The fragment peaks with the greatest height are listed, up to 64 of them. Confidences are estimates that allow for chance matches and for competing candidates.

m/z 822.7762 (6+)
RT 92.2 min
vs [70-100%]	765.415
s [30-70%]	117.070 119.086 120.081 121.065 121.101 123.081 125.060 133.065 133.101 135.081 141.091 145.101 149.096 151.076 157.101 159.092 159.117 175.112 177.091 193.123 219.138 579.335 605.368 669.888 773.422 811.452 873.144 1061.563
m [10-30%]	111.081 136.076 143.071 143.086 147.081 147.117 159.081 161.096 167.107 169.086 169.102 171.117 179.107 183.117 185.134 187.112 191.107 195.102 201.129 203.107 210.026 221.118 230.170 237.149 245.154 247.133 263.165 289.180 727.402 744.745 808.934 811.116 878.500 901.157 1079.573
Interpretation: [+229.1629]-YSVWIGGSILASLSTFQQM[+15.9949]WISK[+229.1629]QEYDESGPSIVHRK[+229.1629]
How sure: 90%
Modifications: a TMT 6/10/11-plex tag on the N-terminus, oxidation on M19, a TMT 6/10/11-plex tag on K23 and a TMT 6/10/11-plex tag on K37
Molecular formula: C216[13C]12H351N52[15N]3O64S
Calculated mass: 4930.5936 Da
Intensity explained: 32%
Cleavages seen: 11 of 36
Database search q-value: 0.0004
Neutral mass: 4930.614 Da
Order not shown by the fragments: Y1-V3, G6-S8, I9-M19, S22-E25, S29-K37
Peaks accounted for: 605.368: y9++; 669.888: y10++; 727.402: y11++; 808.934: y12++; 773.422: y16+++; 811.116: y17+++; 873.144: y18+++; 579.335: b3; 765.415: b4; 878.500: b5; 1079.573: b8; 1061.563: b8-H2O; 120.081: immonium F; 136.076: immonium Y; 159.092: immonium W; 230.170: whole tag; 811.452: y17+++ iso1

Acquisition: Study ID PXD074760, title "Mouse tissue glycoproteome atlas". This sample is of Mus musculus origin. Sample details: strain: C57BL/6N; material: small intestine; extract: glycopeptide enriched (ZIC-HILIC); sex: 5 male and 5 female mice plus pooled reference in one TMT set. The digesting enzyme was trypsin. Instrument = Orbitrap Exploris 240; fragmentation = HCD.